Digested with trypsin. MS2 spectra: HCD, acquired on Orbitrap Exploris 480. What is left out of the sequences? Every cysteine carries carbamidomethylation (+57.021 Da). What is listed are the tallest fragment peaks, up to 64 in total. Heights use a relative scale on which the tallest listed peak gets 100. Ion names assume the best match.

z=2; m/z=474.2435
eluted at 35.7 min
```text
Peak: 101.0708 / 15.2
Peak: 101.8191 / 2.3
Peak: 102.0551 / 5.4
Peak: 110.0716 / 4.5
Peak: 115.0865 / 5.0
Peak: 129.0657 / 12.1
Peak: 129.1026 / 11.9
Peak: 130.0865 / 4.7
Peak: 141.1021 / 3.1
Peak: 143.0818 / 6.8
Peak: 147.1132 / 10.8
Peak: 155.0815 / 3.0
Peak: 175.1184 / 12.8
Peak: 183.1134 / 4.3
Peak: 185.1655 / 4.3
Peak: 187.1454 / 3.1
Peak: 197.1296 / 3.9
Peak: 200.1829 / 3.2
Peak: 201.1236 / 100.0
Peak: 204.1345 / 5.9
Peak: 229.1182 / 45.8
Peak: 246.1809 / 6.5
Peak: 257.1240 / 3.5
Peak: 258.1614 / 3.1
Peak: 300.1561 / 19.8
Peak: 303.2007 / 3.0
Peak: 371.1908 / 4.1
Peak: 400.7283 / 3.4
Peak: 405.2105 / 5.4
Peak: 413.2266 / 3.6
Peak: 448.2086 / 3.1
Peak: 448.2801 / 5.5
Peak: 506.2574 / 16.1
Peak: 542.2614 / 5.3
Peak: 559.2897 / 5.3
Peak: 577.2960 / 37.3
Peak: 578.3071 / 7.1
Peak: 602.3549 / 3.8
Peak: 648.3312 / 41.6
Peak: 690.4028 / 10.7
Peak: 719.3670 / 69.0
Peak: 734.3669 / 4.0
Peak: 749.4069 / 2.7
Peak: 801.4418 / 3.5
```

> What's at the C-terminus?
Arginine [R].

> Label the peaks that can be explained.
  175.12 y1 +R
  405.21 y3 +TE
  506.26 y4 +T
  577.30 y5 +A
  648.33 y6 +A
  719.37 y7 +A
  229.12 b2 +DL
  300.16 b3 +A
  371.19 b4 +A
  559.29 y5-H2O
  201.12 a2
  115.09 int. AA-CO
  143.08 int. AA
  102.06 imm. E

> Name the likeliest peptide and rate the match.
DLAAATTER
Chance of being right: 0.99

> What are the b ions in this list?
b2, b3 and b4.